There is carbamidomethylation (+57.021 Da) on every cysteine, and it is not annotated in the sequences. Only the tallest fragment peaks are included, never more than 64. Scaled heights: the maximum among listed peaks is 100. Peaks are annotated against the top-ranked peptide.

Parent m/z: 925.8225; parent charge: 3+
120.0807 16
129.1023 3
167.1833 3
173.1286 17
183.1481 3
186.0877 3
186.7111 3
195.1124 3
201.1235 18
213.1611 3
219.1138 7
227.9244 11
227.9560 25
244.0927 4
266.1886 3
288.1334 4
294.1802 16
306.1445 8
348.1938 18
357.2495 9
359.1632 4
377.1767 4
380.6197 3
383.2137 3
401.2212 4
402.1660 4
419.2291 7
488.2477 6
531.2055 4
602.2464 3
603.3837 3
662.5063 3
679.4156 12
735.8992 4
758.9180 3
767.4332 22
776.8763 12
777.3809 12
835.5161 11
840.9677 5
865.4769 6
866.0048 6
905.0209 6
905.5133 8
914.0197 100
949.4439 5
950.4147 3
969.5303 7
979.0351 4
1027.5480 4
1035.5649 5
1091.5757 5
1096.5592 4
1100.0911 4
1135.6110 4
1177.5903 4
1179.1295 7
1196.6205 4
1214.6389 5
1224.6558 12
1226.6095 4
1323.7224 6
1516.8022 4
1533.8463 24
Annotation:
  357.2495 y(3) +PLK
  679.4156 y(6) +PPQ
  835.5161 y(7) +R
  1224.6558 y(10) +GNW(diox)
  1323.7224 y(11) +V
  1533.8463 y(13) +PL
  767.4332 y(13)^2
  914.0197 y(16)^2 +PPV
  1035.5649 y(18)^2 +NE
  1100.0911 y(19)^2 +E
  1135.6110 y(20)^2 +A
  1179.1295 y(21)^2 +S
  1214.6389 y(22)^2 +A
  201.1235 b(2) +SI
  348.1938 b(3) +F
  419.2291 b(4) +A
  949.4439 b(9)
  129.1023 y(1)-H2O
  758.9180 y(13)-NH3^2
  905.5133 y(16)-NH3^2
  969.5303 y(17)-H2O^2
  1091.5757 y(19)-NH3^2
  401.2212 b(4)-H2O
  488.2477 b(5)-H2O
  173.1286 a(2)
  195.1124 int PP
  213.1611 int LV
  219.1138 int FA
  244.0927 int EN
  288.1334 int FAS-H2O
  294.1802 int PPV
  306.1445 int FAS
  402.1660 int SAEN
  120.0807 imm(F)
Best hit: SIFASAENEPPVPLVGNW(diox)RPPQPLK
Probability correct: 85%
Mods: dioxidation on W18; Calculated monoisotopic mass: 2774.4392 Da; Precursor error: +2.3 ppm; Intensity explained: 71%; Bond coverage: 13 of 24; Measured neutral mass: 2774.446 Da; Stretches of unproven order: S1-I2, N8-E9, P10-V12, P13-L14, G16-W18, P20-Q22, P23-K25

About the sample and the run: The study's record names Mus musculus and Heterocephalus glaber. Experimental condition: extract: in-gel tryptic digest. Protein digestion was performed with trypsin. Instrument: Orbitrap Exploris 480; fragmentation: HCD.